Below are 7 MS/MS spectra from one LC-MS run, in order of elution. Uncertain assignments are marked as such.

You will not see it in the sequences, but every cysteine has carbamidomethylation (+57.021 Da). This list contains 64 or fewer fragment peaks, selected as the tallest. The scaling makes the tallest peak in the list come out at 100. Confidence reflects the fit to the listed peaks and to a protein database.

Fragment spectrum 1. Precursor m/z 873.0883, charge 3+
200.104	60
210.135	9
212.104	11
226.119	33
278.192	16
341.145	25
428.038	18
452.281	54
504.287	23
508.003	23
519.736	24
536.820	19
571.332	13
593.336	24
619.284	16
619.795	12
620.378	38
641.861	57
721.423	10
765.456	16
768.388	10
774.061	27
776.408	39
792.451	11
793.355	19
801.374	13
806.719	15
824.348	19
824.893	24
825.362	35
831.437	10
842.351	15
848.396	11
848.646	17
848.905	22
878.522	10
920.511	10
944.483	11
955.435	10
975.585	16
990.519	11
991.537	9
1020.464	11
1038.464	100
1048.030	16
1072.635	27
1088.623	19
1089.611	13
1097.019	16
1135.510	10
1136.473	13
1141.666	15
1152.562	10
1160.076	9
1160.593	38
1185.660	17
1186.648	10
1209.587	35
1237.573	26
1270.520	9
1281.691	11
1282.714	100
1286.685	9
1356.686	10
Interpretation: AQPQDS(ph)ATFAHTPPPAQATPAPGFK(+4) (tentative, 55%); AQPQDSAT(ph)FAHTPPPAQATPAPGFK(+4) (doubtful, 35%); AQPQDSATFAHT(ph)PPPAQATPAPGFK(+4) (doubtful, 10%)
Ions assigned (best match):
200.104	60	b2
210.135	9	?
212.104	11	?
226.119	33	int(QP)
278.192	16	?
341.145	25	int(PQD)
428.038	18	?
452.281	54	y4
504.287	23	?
508.003	23	?
519.736	24	?
536.820	19	?
571.332	13	?
593.336	24	y12^2+
619.284	16	b12-H3PO4^2+
619.795	12	?
620.378	38	y6
641.861	57	y13^2+
721.423	10	y7
765.456	16	?
768.388	10	?
774.061	27	?
776.408	39	?
792.451	11	y8
793.355	19	?
801.374	13	?
806.719	15	y23^3+
824.348	19	?
824.893	24	?
825.362	35	?
831.437	10	?
842.351	15	?
848.396	11	?
848.646	17	?
848.905	22	?
878.522	10	?
920.511	10	y9
944.483	11	?
955.435	10	?
975.585	16	?
990.519	11	y20-H3PO4^2+
991.537	9	y10
1020.464	11	?
1038.464	100	?
1048.030	16	y21-H3PO4^2+
1072.635	27	?
1088.623	19	y11
1089.611	13	?
1097.019	16	y21^2+
1135.510	10	?
1136.473	13	?
1141.666	15	?
1152.562	10	?
1160.076	9	?
1160.593	38	y23-H3PO4^2+
1185.660	17	y12
1186.648	10	?
1209.587	35	y23^2+
1237.573	26	b12-H3PO4
1270.520	9	?
1281.691	11	?
1282.714	100	y13
1286.685	9	?
1356.686	10	?

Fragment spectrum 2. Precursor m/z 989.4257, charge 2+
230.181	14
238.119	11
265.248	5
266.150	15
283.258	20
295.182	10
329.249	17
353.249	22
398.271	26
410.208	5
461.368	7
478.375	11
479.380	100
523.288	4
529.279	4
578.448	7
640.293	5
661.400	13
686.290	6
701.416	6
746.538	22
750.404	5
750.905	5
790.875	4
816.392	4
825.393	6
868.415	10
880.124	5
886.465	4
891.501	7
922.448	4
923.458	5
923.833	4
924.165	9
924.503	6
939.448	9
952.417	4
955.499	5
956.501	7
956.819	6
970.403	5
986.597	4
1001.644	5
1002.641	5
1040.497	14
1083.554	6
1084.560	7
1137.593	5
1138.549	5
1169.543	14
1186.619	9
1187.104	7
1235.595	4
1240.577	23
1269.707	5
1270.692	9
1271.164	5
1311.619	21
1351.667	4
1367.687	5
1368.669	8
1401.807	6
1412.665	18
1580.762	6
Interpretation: TES(ph)PATAAETASEELDNR(+6) (fairly confident, 90%); T(ph)ESPATAAETASEELDNR(+6) (doubtful, 10%)
Theoretical neutral mass: 1976.8308 Da
Intensity explained: 24%
Residues whose order the peaks leave open: T1-S3, P4-A5, S12-E14, N17-R18
Ions assigned (best match):
230.181	14	?
238.119	11	?
265.248	5	?
266.150	15	?
283.258	20	?
295.182	10	y2
329.249	17	?
353.249	22	?
398.271	26	?
410.208	5	y3
461.368	7	?
478.375	11	?
479.380	100	?
523.288	4	y4
529.279	4	?
578.448	7	?
640.293	5	b7-H3PO4
661.400	13	?
686.290	6	?
701.416	6	?
746.538	22	?
750.404	5	?
750.905	5	?
790.875	4	y15^2+
816.392	4	?
825.393	6	y16-H3PO4^2+
868.415	10	y7
880.124	5	?
886.465	4	?
891.501	7	?
922.448	4	?
923.458	5	?
923.833	4	?
924.165	9	?
924.503	6	?
939.448	9	y8
952.417	4	?
955.499	5	?
956.501	7	?
956.819	6	?
970.403	5	?
986.597	4	?
1001.644	5	?
1002.641	5	?
1040.497	14	y9
1083.554	6	?
1084.560	7	?
1137.593	5	?
1138.549	5	?
1169.543	14	y10
1186.619	9	?
1187.104	7	?
1235.595	4	?
1240.577	23	y11
1269.707	5	?
1270.692	9	?
1271.164	5	?
1311.619	21	y12
1351.667	4	?
1367.687	5	?
1368.669	8	?
1401.807	6	?
1412.665	18	y13
1580.762	6	y15

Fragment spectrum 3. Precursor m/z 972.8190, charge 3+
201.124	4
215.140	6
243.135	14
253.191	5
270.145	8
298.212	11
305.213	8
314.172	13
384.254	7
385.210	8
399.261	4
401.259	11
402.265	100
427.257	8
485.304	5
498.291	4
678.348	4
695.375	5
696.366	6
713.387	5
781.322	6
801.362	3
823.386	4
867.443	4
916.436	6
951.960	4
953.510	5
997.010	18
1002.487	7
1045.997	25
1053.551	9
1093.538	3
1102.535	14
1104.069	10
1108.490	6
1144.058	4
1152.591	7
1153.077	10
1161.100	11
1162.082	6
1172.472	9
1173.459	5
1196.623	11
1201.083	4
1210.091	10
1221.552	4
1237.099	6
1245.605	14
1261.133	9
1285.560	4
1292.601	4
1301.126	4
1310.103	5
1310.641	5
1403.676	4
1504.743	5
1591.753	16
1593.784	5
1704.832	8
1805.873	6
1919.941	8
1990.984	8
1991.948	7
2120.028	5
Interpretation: LALEANTISTASVR(+6)PAQEEQSMT(ph)PPGK(+4) (leaning, 75%); LALEANTISTASVR(+6)PAQEEQS(ph)MTPPGK(+4) (doubtful, 15%); LALEANTISTAS(ph)VR(+6)PAQEEQSMTPPGK(+4) (doubtful, 5%)
Ions assigned (best match):
201.124	4	int(IS)
215.140	6	int(TI)
243.135	14	int(LE)
253.191	5	?
270.145	8	?
298.212	11	b3
305.213	8	y3
314.172	13	int(ALE)
384.254	7	y4-H2O
385.210	8	int(ALEA)
399.261	4	a4
401.259	11	?
402.265	100	y4
427.257	8	b4
485.304	5	y5-H3PO4
498.291	4	b5
678.348	4	?
695.375	5	b7-H2O
696.366	6	b7-NH3
713.387	5	b7
781.322	6	?
801.362	3	y7
823.386	4	y14^2+
867.443	4	y16-H3PO4^2+
916.436	6	y16^2+
951.960	4	y17^2+
953.510	5	?
997.010	18	y19-H3PO4^2+
1002.487	7	y18^2+
1045.997	25	y19^2+
1053.551	9	y20-H3PO4^2+
1093.538	3	b21-NH3^2+
1102.535	14	y20^2+
1104.069	10	y21-H3PO4^2+
1108.490	6	?
1144.058	4	y21-H2O^2+
1152.591	7	?
1153.077	10	y21^2+
1161.100	11	y22-H3PO4^2+
1162.082	6	?
1172.472	9	?
1173.459	5	?
1196.623	11	y23-H3PO4^2+
1201.083	4	y22-H2O^2+
1210.091	10	y22^2+
1221.552	4	?
1237.099	6	y23-NH3^2+
1245.605	14	y23^2+
1261.133	9	y24-H3PO4^2+
1285.560	4	?
1292.601	4	?
1301.126	4	y24-H2O^2+
1310.103	5	y24^2+
1310.641	5	?
1403.676	4	?
1504.743	5	?
1591.753	16	?
1593.784	5	?
1704.832	8	?
1805.873	6	?
1919.941	8	?
1990.984	8	?
1991.948	7	?
2120.028	5	?

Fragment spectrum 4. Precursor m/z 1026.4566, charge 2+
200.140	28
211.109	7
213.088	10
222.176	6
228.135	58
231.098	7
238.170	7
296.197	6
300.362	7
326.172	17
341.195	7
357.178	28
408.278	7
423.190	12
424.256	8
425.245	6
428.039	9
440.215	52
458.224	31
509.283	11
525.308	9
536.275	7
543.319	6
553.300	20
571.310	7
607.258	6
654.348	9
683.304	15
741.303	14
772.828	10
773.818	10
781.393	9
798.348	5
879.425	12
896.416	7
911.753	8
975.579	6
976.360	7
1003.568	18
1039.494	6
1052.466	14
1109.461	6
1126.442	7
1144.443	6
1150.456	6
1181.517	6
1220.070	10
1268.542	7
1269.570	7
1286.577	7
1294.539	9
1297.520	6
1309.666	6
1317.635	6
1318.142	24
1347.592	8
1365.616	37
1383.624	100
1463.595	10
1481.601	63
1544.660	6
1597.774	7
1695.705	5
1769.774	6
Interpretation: NLETLPSFSS(ph)DEEDSVAK(+4) (tentative, 55%); NLETLPSFS(ph)SDEEDSVAK(+4) (tentative, 45%)
Ions assigned (best match):
200.140	28	a2
211.109	7	b2-NH3
213.088	10	int(ET-H2O)
222.176	6	y2
228.135	58	b2
231.098	7	int(ET)
238.170	7	?
296.197	6	?
300.362	7	?
326.172	17	?
341.195	7	?
357.178	28	b3
408.278	7	y4
423.190	12	?
424.256	8	?
425.245	6	?
428.039	9	?
440.215	52	b4-H2O
458.224	31	b4
509.283	11	?
525.308	9	?
536.275	7	?
543.319	6	a5
553.300	20	b5-H2O
571.310	7	b5
607.258	6	?
654.348	9	?
683.304	15	?
741.303	14	y13^2+
772.828	10	?
773.818	10	?
781.393	9	y7
798.348	5	?
879.425	12	?
896.416	7	y8
911.753	8	?
975.579	6	?
976.360	7	?
1003.568	18	?
1039.494	6	?
1052.466	14	y10-H3PO4
1109.461	6	?
1126.442	7	?
1144.443	6	?
1150.456	6	y10
1181.517	6	?
1220.070	10	?
1268.542	7	?
1269.570	7	?
1286.577	7	y12-H3PO4
1294.539	9	?
1297.520	6	y11
1309.666	6	?
1317.635	6	?
1318.142	24	?
1347.592	8	?
1365.616	37	?
1383.624	100	y13-H3PO4
1463.595	10	y13-H2O
1481.601	63	y13
1544.660	6	?
1597.774	7	y15-H3PO4
1695.705	5	?
1769.774	6	?

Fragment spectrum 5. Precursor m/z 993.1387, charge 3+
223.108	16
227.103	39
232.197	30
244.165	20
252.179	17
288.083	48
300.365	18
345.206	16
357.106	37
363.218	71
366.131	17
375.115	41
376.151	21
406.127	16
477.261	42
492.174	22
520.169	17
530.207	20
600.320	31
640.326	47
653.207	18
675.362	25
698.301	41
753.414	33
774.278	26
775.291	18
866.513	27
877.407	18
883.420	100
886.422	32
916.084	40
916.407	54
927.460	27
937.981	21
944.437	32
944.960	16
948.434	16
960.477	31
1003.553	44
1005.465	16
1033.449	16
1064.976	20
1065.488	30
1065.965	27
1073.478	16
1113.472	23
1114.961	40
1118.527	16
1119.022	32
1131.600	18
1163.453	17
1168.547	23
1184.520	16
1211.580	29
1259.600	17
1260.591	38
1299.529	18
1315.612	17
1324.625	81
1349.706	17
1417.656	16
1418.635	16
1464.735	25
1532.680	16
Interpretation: VK(+4)PESTDEDLES(ph)VDAFQHLIYNPDK(+4) (fairly confident, 85%); anything else (doubtful, 15%)
Theoretical neutral mass: 2976.3881 Da
Intensity explained: 31%
Residues whose order the peaks leave open: V1-K2, P3-D9, L10-V13, A15-F16, H18-L19, P23-K25
Ions assigned:
223.108	16	?
227.103	39	?
232.197	30	b2
244.165	20	?
252.179	17	?
288.083	48	?
300.365	18	?
345.206	16	y3-H2O
357.106	37	?
363.218	71	y3
366.131	17	?
375.115	41	?
376.151	21	?
406.127	16	?
477.261	42	y4
492.174	22	?
520.169	17	?
530.207	20	int(PESTD)
600.320	31	?
640.326	47	y5
653.207	18	?
675.362	25	y11^2+
698.301	41	?
753.414	33	y6
774.278	26	?
775.291	18	?
866.513	27	?
877.407	18	?
883.420	100	?
886.422	32	?
916.084	40	?
916.407	54	?
927.460	27	?
937.981	21	y16-H3PO4^2+
944.437	32	?
944.960	16	?
948.434	16	?
960.477	31	parent-H3PO4^3+
1003.553	44	y8
1005.465	16	b9
1033.449	16	?
1064.976	20	?
1065.488	30	?
1065.965	27	?
1073.478	16	?
1113.472	23	?
1114.961	40	?
1118.527	16	?
1119.022	32	?
1131.600	18	y9
1163.453	17	?
1168.547	23	?
1184.520	16	?
1211.580	29	y21-H3PO4^2+
1259.600	17	?
1260.591	38	?
1299.529	18	?
1315.612	17	?
1324.625	81	y23-H3PO4^2+
1349.706	17	y11
1417.656	16	?
1418.635	16	?
1464.735	25	y12
1532.680	16	?

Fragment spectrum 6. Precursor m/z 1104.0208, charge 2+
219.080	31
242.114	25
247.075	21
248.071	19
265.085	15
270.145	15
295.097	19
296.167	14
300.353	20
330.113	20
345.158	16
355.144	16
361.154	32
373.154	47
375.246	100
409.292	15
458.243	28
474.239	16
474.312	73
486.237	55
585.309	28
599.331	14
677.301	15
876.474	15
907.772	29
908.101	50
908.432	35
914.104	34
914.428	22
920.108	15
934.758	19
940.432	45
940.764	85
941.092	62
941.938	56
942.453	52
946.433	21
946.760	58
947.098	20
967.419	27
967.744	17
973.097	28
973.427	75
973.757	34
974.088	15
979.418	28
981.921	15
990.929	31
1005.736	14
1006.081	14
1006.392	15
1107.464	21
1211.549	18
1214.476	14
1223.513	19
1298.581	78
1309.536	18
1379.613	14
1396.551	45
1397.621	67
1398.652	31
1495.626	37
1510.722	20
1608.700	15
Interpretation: ILPGSMIVSSDDTVDS(ph)TIDR(+6) (leaning, 70%); ILPGSMIVSSDDTVDST(ph)IDR(+6) (doubtful, 10%); anything else (doubtful, 20%)
Ions assigned (best match):
219.080	31	?
242.114	25	int(PGS)
247.075	21	?
248.071	19	?
265.085	15	?
270.145	15	?
295.097	19	?
296.167	14	y2
300.353	20	?
330.113	20	?
345.158	16	?
355.144	16	?
361.154	32	?
373.154	47	int(PGSM)
375.246	100	?
409.292	15	?
458.243	28	?
474.239	16	?
474.312	73	?
486.237	55	int(PGSMI)
585.309	28	int(PGSMIV)
599.331	14	b6
677.301	15	y5
876.474	15	?
907.772	29	?
908.101	50	?
908.432	35	?
914.104	34	?
914.428	22	?
920.108	15	?
934.758	19	?
940.432	45	?
940.764	85	?
941.092	62	?
941.938	56	y18-H3PO4^2+
942.453	52	?
946.433	21	?
946.760	58	?
947.098	20	?
967.419	27	?
967.744	17	?
973.097	28	?
973.427	75	?
973.757	34	?
974.088	15	?
979.418	28	?
981.921	15	y18-H2O^2+
990.929	31	y18^2+
1005.736	14	?
1006.081	14	?
1006.392	15	?
1107.464	21	y9
1211.549	18	y11-H3PO4
1214.476	14	?
1223.513	19	?
1298.581	78	y12-H3PO4
1309.536	18	y11
1379.613	14	?
1396.551	45	y12
1397.621	67	y13-H3PO4
1398.652	31	?
1495.626	37	y13
1510.722	20	y14-H3PO4
1608.700	15	y14

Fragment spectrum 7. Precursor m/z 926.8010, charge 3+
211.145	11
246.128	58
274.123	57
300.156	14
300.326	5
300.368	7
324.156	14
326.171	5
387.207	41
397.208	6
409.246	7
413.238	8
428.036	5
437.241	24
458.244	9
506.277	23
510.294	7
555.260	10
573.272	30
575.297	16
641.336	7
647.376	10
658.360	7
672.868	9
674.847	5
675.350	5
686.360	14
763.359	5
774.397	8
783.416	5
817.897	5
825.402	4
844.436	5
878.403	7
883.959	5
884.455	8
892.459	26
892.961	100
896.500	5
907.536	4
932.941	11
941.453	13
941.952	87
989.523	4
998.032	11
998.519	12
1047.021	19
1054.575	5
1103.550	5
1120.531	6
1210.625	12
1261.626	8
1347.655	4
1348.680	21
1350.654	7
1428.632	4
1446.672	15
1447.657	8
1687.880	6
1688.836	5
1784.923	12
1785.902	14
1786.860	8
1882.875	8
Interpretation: CLLADLPLPPELPGGDDLSK(+4)S(ph)PEEK(+4) (fairly confident, 95%)
Theoretical neutral mass: 2777.3686 Da
Intensity explained: 77%
Residues whose order the peaks leave open: C1-L2, P9-L12, P13-D16, D17-S21, P22-K25
Ions assigned:
211.145	11	int(LP)
246.128	58	a2
274.123	57	b2
300.156	14	int(LAD)
300.326	5	?
300.368	7	?
324.156	14	int(PPE)
326.171	5	int(DLP)
387.207	41	b3
397.208	6	int(ADLP)
409.246	7	?
413.238	8	int(LLAD)
428.036	5	?
437.241	24	int(LPPE)
458.244	9	b4
506.277	23	y4
510.294	7	?
555.260	10	b5-H2O
573.272	30	b5
575.297	16	y5-H3PO4
641.336	7	?
647.376	10	int(PLPPEL)
658.360	7	a6
672.868	9	?
674.847	5	y13-H3PO4^2+
675.350	5	y13-H3PO4^2+ iso1
686.360	14	b6
763.359	5	?
774.397	8	?
783.416	5	b7
817.897	5	?
825.402	4	?
844.436	5	y16-H3PO4^2+
878.403	7	?
883.959	5	?
884.455	8	?
892.459	26	?
892.961	100	y17-H3PO4^2+
896.500	5	b8
907.536	4	y8-H3PO4
932.941	11	y17-H2O^2+
941.453	13	?
941.952	87	y17^2+
989.523	4	?
998.032	11	y19-H3PO4^2+
998.519	12	?
1047.021	19	y19^2+
1054.575	5	y20-H3PO4^2+
1103.550	5	y20^2+
1120.531	6	y9
1210.625	12	?
1261.626	8	?
1347.655	4	?
1348.680	21	y13-H3PO4
1350.654	7	?
1428.632	4	y13-H2O
1446.672	15	y13
1447.657	8	?
1687.880	6	y16-H3PO4
1688.836	5	?
1784.923	12	y17-H3PO4
1785.902	14	?
1786.860	8	?
1882.875	8	y17

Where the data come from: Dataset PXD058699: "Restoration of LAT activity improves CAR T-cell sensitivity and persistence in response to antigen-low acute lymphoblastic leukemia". Sample source (organism): Homo sapiens. The study asks why CD22BBz CAR T-cells respond poorly to antigen-low leukemia, using SILAC phosphoproteomics. CD22BBz CAR Jurkat cells were co-incubated for 15 minutes with NALM6 cells expressing wild-type or low CD22. Heavy and light CAR-Jurkat cells were mixed per replicate, with label-flip in two of four replicates. The sample: strain: Jurkat (CD22BBz CAR clone) co-incubated with NALM6; material: cells; time: 15 min co-incubation; extract: phosphopeptides (TiO2 and Fe-NTA enrichment); fraction: high pH fraction 6. Proteins were subjected to digestion with trypsin. MS/MS on Q Exactive HF-X, fragmentation by HCD.